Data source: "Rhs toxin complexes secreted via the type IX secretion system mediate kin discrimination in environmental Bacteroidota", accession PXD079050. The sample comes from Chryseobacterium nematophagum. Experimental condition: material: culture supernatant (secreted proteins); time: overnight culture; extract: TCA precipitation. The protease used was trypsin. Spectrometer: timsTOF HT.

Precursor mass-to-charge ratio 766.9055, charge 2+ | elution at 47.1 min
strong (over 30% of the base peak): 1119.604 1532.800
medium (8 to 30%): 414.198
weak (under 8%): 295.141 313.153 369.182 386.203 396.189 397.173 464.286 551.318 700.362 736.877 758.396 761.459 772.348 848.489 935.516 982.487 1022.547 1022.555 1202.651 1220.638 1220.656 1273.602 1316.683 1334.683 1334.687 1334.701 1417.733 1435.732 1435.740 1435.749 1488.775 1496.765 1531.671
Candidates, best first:
- PTNTPSSSPISFGIK, 99%
Modifications: none | Chemical formula: C68H109N17O23 | Calculated monoisotopic mass: 1531.7882 Da | Matched intensity: 92% | Bonds covered: 11 of 14 | Order taken from the database: P9-I10, F12-G13, I14-K15
Ion assignments: y4 464.29; y5 551.32; y7 761.46; y8 848.49; y9 935.52; y10 1022.56; y11 1119.60; y12 1220.66; y13 1334.70; y14 1435.74; b3 313.15; b4 414.20; b8 772.35; b10 982.49; b13 1273.60; y12-H2O 1202.65; y13-H2O 1316.68; y14-H2O 1417.73; b3-H2O 295.14; b4-H2O 396.19; b4-NH3 397.17; a4 386.20; precursor-NH3++ 758.40; precursor 1532.80